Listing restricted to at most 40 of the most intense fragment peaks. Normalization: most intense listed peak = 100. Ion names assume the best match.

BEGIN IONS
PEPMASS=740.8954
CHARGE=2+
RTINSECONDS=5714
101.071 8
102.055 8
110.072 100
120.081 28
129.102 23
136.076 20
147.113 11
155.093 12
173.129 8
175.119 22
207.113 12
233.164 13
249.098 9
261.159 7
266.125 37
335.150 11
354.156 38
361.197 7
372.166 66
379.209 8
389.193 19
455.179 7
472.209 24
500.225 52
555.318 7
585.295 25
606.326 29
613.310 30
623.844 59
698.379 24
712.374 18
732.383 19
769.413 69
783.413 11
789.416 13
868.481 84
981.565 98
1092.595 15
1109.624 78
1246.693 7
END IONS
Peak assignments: Imm-Q (101.071); Imm-H (110.072); Imm-F (120.081); y1 (175.119); a2 (207.113); HQ internal (266.125); y2 (335.150); b3-H2O (354.156); b3 (372.166); HQL internal (379.209); y3-NH3 (455.179); y3 (472.209); b4 (500.225); y9^2 (555.318); y4 (585.295); b5 (613.310); y10^2 (623.844); y5 (698.379); b6 (712.374); precursor-NH3^2 (732.383); y6 (769.413); b7 (783.413); y7 (868.481); y8 (981.565); y9-NH3 (1092.595); y9 (1109.624); y10 (1246.693)
Likeliest peptide: SFHQLVALLHC[+57.0215]R - secure, 99%
Mods: carbamidomethylation on C11
Elemental formula: C66H105N21O16S
Explained intensity: 84%
Backbone bonds with an ion: 10 of 11
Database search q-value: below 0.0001
Protein: Protein tweety homolog 1 (Ttyh1, Q9D3A9)
Precursor neutral mass: 1479.776 Da
Order taken from the database: S1-F2

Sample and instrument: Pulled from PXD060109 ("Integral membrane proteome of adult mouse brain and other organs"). The sample was prepared from Mus musculus. Recorded for this sample: genotype: wild type; material: forebrain; extract: integral membrane fraction (carbonate-extracted); time: adult. Proteolysis was carried out with trypsin.